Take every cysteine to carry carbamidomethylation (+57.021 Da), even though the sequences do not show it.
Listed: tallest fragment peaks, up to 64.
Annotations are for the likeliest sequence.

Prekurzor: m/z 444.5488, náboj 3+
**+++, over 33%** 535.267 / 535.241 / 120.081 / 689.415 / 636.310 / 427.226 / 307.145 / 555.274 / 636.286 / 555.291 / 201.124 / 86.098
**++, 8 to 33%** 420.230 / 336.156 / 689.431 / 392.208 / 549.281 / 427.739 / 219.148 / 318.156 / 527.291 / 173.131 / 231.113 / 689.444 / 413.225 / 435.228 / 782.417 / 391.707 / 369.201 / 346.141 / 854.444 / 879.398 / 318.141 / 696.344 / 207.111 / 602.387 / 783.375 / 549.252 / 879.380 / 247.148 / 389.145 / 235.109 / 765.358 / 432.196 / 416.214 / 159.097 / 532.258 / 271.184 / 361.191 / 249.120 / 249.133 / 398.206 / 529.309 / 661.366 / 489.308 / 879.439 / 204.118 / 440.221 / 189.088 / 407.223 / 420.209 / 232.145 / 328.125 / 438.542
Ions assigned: 307.145 y2 +CK; 420.230 y3 +I; 535.267 y4 +D; 636.310 y5 +T; 783.375 y6 +F; 189.088 b2 +TS; 336.156 b3 +F; 435.228 b4 +V; 696.344 b6 +NF; 765.358 y6-H2O; 879.398 y7-H2O; 318.141 b3-H2O; 438.542 prec-H2O^3; 361.191 int. FVN; 86.098 imm L/I; 120.081 imm F
Proposed peptide: TSFVNFTDICK
Conf.: high
Mods: only the fixed ones; Calculated monoisotopic mass: 1330.6227 Da; Share of listed intensity explained: 33%; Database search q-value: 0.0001; Protein: Eukaryotic translation initiation factor 2 subunit 2 (EIF2S2, P20042); Position in protein: 217-227; Order taken from the database: T1-S2, C10-K11

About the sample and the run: The sample analysed here came from Homo sapiens. Conditions of this sample: material: induced pluripotent stem cells; strain: 32R1-P32. Proteolysis was carried out with trypsin. For these measurements the instrument was TripleTOF 5600.